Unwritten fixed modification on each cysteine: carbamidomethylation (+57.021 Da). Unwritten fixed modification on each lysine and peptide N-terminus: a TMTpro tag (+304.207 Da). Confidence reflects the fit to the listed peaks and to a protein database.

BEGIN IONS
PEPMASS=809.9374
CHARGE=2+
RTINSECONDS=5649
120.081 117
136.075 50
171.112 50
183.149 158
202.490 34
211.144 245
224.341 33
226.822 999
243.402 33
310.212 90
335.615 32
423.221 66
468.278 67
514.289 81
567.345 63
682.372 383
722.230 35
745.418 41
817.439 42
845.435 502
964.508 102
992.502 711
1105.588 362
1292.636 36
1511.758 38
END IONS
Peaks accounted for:
514.289: y5
468.278: b1
567.345: b2
682.372: b3
845.435: b4
992.502: b5
1105.588: b6
817.439: a4
964.508: a5
171.112: int VA
183.149: int LP-28
211.144: int LP
310.212: int PIV
120.081: imm F
136.075: imm Y
Likeliest peptide: YVDYFLPIVAD
Confidence: confident
Theoretical neutral mass: 1617.8615 Da
Explained intensity: 69%
Bond coverage: 6 of 10
Precursor neutral mass: 1617.860 Da
Cleavage: one end was not made by the enzyme
Residues whose order the peaks leave open: P7-D11

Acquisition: Protein cleavage by trypsin. Instrument for these spectra: Orbitrap Fusion Lumos.